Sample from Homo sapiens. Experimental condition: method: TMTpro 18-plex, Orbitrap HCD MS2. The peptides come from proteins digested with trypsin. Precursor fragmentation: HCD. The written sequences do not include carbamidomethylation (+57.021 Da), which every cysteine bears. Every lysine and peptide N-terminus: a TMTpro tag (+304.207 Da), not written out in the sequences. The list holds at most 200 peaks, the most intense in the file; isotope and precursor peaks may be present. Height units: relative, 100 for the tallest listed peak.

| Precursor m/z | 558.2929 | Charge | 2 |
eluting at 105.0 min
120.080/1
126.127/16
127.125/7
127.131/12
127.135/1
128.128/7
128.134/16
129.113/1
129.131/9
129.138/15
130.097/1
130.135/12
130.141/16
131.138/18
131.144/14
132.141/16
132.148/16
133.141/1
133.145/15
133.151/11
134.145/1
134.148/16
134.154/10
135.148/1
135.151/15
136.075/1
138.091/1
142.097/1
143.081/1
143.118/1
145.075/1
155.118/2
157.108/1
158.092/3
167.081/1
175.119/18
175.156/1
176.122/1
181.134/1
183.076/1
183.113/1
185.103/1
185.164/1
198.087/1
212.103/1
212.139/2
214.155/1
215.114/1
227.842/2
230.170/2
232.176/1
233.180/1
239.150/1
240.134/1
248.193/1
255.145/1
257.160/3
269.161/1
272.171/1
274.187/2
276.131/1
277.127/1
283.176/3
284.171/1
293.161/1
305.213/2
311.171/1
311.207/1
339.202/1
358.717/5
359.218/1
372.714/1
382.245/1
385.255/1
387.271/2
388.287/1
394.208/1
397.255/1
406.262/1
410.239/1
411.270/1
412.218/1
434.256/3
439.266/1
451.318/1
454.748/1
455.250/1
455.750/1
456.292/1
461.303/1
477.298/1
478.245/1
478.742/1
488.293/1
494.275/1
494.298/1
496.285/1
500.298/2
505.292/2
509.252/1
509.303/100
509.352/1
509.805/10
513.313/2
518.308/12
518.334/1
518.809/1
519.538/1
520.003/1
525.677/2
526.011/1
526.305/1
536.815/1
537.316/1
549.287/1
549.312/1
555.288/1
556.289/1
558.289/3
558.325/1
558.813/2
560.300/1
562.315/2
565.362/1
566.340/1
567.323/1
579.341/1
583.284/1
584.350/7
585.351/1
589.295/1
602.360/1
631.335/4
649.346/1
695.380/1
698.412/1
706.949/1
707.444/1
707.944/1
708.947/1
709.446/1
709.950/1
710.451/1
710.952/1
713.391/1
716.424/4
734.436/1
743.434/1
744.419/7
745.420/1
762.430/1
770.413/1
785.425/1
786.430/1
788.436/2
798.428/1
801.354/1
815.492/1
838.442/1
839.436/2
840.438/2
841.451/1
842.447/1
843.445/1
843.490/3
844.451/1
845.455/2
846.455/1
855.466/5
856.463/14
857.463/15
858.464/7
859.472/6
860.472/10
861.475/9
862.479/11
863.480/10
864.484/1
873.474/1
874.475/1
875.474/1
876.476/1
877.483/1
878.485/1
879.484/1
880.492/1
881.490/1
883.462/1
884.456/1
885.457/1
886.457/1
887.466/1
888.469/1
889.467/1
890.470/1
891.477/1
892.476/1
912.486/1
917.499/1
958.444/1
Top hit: EAGS(ph)IVR (0.99)
Theoretical neutral mass: 1114.5708 Da | Matched intensity: 67% | Backbone bonds with an ion: 6 of 6 | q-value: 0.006 | Residues whose order the peaks leave open: none
Assignments: 175.12 -> y(1)+; 274.19 -> y(2)+; 387.27 -> y(3)+; 434.26 -> b(1)+; 505.29 -> b(2)+; 562.32 -> b(3)+; 157.11 -> y(1)-H2O+; 158.09 -> y(1)-NH3+; 257.16 -> y(2)-NH3+; 456.29 -> y(4)-H3PO4+; 513.31 -> y(5)-H3PO4+; 584.35 -> y(6)-H3PO4+; 631.34 -> b(4)-H3PO4+; 744.42 -> b(5)-H3PO4+; 843.49 -> b(6)-H3PO4+; 406.26 -> a(1)+; 477.30 -> a(2)+; 509.30 -> precursor-H3PO4++; 549.29 -> precursor-H2O++; 558.29 -> precursor++; 129.11 -> Imm-R; 305.21 -> whole tag; 126.13 -> reporter; 127.13 -> reporter; 127.13 -> reporter; 127.14 -> reporter; 128.13 -> reporter; 128.13 -> reporter; 129.13 -> reporter; 129.14 -> reporter; 130.14 -> reporter; 130.14 -> reporter; 131.14 -> reporter; 131.14 -> reporter; 132.14 -> reporter; 132.15 -> reporter; 133.14 -> reporter; 133.15 -> reporter; 133.15 -> reporter; 134.15 -> reporter; 134.15 -> reporter; 134.15 -> reporter; 135.15 -> reporter; 135.15 -> reporter; 176.12 -> y(1)+ isotope; 509.81 -> precursor-H3PO4++ isotope; 585.35 -> y(6)-H3PO4+ isotope; 745.42 -> b(5)-H3PO4+ isotope